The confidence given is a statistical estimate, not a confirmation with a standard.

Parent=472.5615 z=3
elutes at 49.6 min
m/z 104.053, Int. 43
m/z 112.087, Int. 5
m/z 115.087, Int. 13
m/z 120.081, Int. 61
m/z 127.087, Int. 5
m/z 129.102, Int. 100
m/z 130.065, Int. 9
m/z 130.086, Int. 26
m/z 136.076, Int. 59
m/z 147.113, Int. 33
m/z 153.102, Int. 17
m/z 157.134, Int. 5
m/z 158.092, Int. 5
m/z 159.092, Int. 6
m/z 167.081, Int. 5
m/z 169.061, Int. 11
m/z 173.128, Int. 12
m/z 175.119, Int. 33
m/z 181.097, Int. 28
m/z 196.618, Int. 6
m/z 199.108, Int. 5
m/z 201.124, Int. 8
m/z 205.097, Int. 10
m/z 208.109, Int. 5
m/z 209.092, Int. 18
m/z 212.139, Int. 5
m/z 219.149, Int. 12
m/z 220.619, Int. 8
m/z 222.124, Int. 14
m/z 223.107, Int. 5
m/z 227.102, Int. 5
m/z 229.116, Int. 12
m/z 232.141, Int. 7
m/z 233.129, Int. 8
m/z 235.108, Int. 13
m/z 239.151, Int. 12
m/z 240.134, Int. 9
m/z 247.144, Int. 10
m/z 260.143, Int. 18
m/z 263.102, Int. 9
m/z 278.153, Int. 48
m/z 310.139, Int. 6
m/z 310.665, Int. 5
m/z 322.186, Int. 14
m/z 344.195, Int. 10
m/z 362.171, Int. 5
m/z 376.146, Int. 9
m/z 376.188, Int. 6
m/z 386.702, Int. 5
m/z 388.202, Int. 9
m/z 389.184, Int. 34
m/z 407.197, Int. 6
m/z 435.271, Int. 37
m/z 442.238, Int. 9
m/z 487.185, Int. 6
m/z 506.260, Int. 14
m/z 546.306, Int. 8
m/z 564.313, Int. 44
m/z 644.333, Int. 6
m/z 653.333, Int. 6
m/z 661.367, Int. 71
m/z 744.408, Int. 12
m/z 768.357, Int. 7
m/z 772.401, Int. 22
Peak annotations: 104.053 [Imm-M] | 120.081 [Imm-F] | 129.102 [y1-H2O] | 130.086 [y1-NH3] | 136.076 [Imm-Y] | 147.113 [y1] | 260.143 [b2] | 278.153 [y2] | 362.171 [DFV internal] | 376.188 [FVE internal] | 388.202 [b3] | 389.184 [y3-H2O] | 407.197 [y3] | 506.260 [y4] | 653.333 [y5] | 768.357 [y6]
Best match: MKQPYDFVEMK
Assignment confidence: 0.99
Modified residues: none | Molecular formula: C64H98N14O18S2 | Monoisotopic mass: 1414.6625 Da | Precursor mass error: +0.1 ppm | Taxon: Priestia megaterium | Measured neutral mass: 1414.663 Da | Order taken from the database: M1-K2, P4-Y5

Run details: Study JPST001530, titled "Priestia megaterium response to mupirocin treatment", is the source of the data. The material is from Priestia megaterium NBRC 15308 = ATCC 14581. Sample details: strain: NBRC 15308 (ATCC 14581). Peptides were produced with trypsin as the protease. Acquisition was done on Q Exactive.